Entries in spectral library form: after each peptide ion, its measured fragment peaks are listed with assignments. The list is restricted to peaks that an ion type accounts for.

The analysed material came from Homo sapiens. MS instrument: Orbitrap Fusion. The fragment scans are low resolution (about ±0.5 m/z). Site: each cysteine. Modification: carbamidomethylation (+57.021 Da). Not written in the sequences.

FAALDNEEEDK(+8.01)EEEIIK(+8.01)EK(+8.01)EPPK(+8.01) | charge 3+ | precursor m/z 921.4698
(191.11 32.8) [a2]
(219.12 59.8) [b2]
(234.13 7.1) [y2-H2O]
(252.16 24.5) [y2]
(290.15 43.5) [b3]
(331.23 10.9) [y3-H2O]
(349.22 100.0) [y3]
(350.18 13.0) [y3 isotope]
(375.19 8.2) [a4]
(460.22 8.1) [y4-H2O]
(478.24 7.4) [y4]
(614.35 8.6) [y5]
(743.43 15.0) [y6]
(787.56 9.7) [y19^3+]
(815.12 13.3) [y13^2+]
(872.33 12.1) [b8-H2O or y14^2+]
(879.47 19.1) [y7]
(880.47 8.5) [y7 isotope]
(915.74 8.2) [precursor-H2O^3+]
(937.16 11.7) [y15^2+]
(992.59 20.0) [y8]
(993.57 9.9) [y8 isotope]
(1001.72 14.1) [y16^2+ or b17-H2O^2+]
(1105.57 9.7) [y9]
(1123.16 27.7) [y18^2+]
(1171.74 15.1) [y19-H2O^2+]
(1180.79 59.6) [y19^2+]
(1198.70 8.4) [b20-H2O^2+]
(1207.56 5.2) [b20^2+]
(1234.69 8.0) [y10]
(1272.80 27.5) [y21^2+]
(1492.74 5.5) [y12]
Probability: 99%

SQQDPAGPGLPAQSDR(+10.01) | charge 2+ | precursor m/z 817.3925
(185.14 18.6) [y1]
(199.06 7.3) [b2-NH3]
(216.10 35.4) [b2]
(300.18 4.7) [y2]
(326.18 3.9) [b3-H2O]
(327.18 5.3) [b3-NH3]
(344.11 8.8) [b3]
(387.14 4.7) [y3]
(441.16 4.9) [b4-H2O]
(442.16 9.4) [b4-NH3]
(459.15 9.7) [b4]
(515.28 5.6) [y4]
(588.44 18.9) [y12^2+]
(627.26 3.7) [b6]
(665.30 5.2) [y6-H2O]
(683.32 67.1) [y6]
(684.24 27.8) [b7]
(685.24 4.9) [b7 isotope]
(753.30 7.2) [a8]
(796.31 5.3) [y7]
(853.40 5.0) [y8]
(950.42 49.0) [y9]
(951.41 25.7) [b10]
(1007.44 41.5) [y10]
(1008.47 20.8) [y10 isotope]
(1078.46 13.6) [y11]
(1079.45 7.5) [y11 isotope]
(1157.48 5.4) [y12-H2O]
(1175.53 100.0) [y12]
(1176.51 54.9) [y12 isotope]
(1290.56 15.3) [y13]
(1291.55 10.3) [y13 isotope]
(1418.63 4.4) [y14]
(1419.52 4.6) [y14 isotope]
Probability: 99%

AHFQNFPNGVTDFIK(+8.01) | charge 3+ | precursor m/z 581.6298
(155.03 33.2) [y1]
(181.09 17.7) [a2]
(209.03 72.5) [b2]
(268.21 27.1) [y2]
(356.16 66.5) [b3]
(357.20 12.1) [b3 isotope]
(373.13 38.8) [b6^2+]
(415.25 25.5) [y3]
(416.20 10.0) [y3 isotope]
(484.22 38.7) [b4]
(485.21 9.8) [b4 isotope]
(499.94 13.9) [y9^2+]
(512.27 26.7) [y4-H2O]
(530.32 22.0) [y4]
(598.24 100.0) [b5]
(599.21 34.2) [b5 isotope]
(631.32 61.1) [y5]
(632.28 24.1) [y5 isotope]
(728.23 18.2) [b6-NH3]
(730.38 11.0) [y6]
(738.40 16.5) [b13^2+]
(745.26 48.3) [b6]
(746.25 29.2) [b6 isotope]
(787.38 39.0) [y7]
(788.49 17.6) [y7 isotope]
(901.39 34.5) [y8]
(902.38 21.2) [y8 isotope]
(998.48 46.4) [y9]
(999.43 18.5) [y9 isotope]
Probability: 99%